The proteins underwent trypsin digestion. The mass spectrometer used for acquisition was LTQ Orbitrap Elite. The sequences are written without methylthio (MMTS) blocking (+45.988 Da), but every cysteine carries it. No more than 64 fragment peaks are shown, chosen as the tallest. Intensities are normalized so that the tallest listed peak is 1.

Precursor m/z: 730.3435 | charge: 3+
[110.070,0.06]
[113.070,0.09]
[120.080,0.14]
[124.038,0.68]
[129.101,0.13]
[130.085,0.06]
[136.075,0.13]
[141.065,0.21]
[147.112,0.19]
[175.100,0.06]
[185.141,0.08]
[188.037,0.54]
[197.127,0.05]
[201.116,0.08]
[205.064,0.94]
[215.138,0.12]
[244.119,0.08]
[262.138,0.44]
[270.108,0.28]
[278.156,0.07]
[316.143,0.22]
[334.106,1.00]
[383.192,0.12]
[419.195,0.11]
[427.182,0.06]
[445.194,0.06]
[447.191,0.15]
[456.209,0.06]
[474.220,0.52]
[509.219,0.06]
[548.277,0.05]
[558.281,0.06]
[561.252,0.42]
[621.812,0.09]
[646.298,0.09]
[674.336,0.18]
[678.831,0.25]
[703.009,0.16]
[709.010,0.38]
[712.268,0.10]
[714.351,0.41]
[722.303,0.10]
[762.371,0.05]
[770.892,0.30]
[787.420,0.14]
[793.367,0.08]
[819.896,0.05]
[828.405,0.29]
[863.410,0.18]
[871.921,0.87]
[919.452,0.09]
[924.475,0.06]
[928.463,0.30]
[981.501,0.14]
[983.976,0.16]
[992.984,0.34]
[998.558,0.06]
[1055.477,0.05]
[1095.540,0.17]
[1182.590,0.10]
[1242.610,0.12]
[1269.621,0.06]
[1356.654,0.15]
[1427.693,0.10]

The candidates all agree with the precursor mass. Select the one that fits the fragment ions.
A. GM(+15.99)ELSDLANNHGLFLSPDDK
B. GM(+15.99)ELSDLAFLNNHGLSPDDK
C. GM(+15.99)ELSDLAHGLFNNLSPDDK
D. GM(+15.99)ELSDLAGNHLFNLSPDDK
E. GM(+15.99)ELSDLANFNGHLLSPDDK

Best fit: E
The counts of b and y ions that match are 19 for A, 17 for B, 17 for C, 17 for D and 24 for E.

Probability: 99%
Peak identities:
y1 +K 147.112
y2 +D 262.138
y4 +PD 474.220
y5 +S 561.252
y6 +L 674.336
y7 +L 787.420
y8 +H 924.475
y9 +G 981.501
y10 +N 1095.540
y10²⁺ 548.277
y11 +F 1242.610
y11²⁺ 621.812
y12 +N 1356.654
y12²⁺ 678.831
y13 +A 1427.693
y13²⁺ 714.351
y14²⁺ +L 770.892
y15²⁺ +D 828.405
y16²⁺ +S 871.921
y17²⁺ +L 928.463
y18²⁺ +E 992.984
b2 +GM(+15.99) 205.064
b3 +E 334.106
b4 +L 447.191
y1-H2O 129.101
y1-NH3 130.085
y4-H2O 456.209
y14-NH3²⁺ 762.371
y15-NH3²⁺ 819.896
y16-NH3²⁺ 863.410
y17-H2O²⁺ 919.452
y18-H2O²⁺ 983.976
b2-CH4SO 141.065
b3-CH4SO 270.108
b4-CH4SO 383.192
a4 419.195
precursor-CH4SO³⁺ 709.010
int. ELSD 445.194
immonium H 110.070
immonium F 120.080